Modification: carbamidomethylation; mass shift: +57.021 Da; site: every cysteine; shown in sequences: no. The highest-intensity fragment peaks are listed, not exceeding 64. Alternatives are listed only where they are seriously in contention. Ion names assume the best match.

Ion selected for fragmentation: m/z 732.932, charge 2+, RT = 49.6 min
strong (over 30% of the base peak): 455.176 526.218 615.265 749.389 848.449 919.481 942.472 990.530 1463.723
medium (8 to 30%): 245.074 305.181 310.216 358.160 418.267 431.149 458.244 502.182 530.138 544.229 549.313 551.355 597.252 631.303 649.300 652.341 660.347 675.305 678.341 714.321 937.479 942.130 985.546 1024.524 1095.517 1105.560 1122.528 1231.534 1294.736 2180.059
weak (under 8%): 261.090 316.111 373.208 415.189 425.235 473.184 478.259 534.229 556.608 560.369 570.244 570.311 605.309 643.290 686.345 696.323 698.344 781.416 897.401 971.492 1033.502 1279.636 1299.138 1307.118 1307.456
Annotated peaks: y10 = 985.546, y13 = 1294.736
Peptide call: GLPIVQAAIEGAVAR [tentative]
Precursor neutral mass: 1463.849 Da
Looks chimeric with: EDLDAAVAEMLASK (2+), giving y3 = 305.181, b3 = 358.160, y4 = 418.267, b4 = 473.184, b5 = 544.229, b6 = 615.265, y7 = 749.389, y8 = 848.449, y10 = 990.530, y11 = 1105.560

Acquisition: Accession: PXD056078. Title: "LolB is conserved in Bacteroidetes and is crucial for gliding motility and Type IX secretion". Organism: Flavobacterium johnsoniae. Peptides were produced with trypsin as the protease. Instrument for these spectra: timsTOF Pro.